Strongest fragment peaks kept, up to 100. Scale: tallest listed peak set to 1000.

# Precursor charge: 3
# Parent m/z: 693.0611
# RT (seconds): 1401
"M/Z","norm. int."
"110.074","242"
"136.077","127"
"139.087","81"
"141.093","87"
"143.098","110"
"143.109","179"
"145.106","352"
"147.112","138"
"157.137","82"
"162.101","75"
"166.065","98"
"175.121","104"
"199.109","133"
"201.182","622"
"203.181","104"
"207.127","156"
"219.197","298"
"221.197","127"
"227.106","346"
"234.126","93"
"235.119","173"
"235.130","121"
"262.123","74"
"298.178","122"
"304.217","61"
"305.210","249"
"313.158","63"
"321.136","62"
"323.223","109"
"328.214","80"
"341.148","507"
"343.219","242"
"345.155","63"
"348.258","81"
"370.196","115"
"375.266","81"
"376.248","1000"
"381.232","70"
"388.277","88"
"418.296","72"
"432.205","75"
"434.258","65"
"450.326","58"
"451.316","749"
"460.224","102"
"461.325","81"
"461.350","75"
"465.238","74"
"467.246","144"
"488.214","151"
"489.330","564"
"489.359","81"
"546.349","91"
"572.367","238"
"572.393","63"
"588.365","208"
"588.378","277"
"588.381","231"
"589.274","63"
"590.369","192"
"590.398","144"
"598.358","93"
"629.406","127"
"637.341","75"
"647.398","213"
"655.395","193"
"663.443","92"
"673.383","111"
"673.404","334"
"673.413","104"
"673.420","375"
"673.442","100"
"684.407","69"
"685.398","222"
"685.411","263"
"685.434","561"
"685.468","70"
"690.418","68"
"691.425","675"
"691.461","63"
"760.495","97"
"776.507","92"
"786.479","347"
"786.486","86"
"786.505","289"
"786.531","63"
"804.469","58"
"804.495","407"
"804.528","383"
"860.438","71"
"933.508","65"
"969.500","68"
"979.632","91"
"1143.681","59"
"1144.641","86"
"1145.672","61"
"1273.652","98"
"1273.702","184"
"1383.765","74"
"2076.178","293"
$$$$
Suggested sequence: [iTRAQ8plex]-AITTIPENFTPHK[iTRAQ8plex] - 0.99
PTMs: an iTRAQ 8-plex tag on the N-terminus and an iTRAQ 8-plex tag on K13 | Elemental formula: C81[13C]14H153N23[15N]2O26 | Calculated monoisotopic mass: 2076.1829 Da | Species: Arachis hypogaea | Order taken from the database: P6-N8
Peaks accounted for: 110.074 (imm H), 305.210 (tag ion), 343.219 (y3++), 348.258 (a1), 376.248 (b1), 451.316 (y1), 488.214 (internal-PENF), 489.330 (b2), 572.367 (b3-H2O), 588.378 (y2), 637.341 (y8++), 673.420 (b4-H2O), 685.434 (y3), 691.425 (b4), 786.479 (y4), 786.505 (b5-H2O), 804.528 (b5), 1144.641 (b8), 1273.702 (y8)

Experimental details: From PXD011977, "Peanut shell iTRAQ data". In terms of species, the sample is from Arachis hypogaea. Protease for the digest: trypsin. The instrument used was TripleTOF 5600.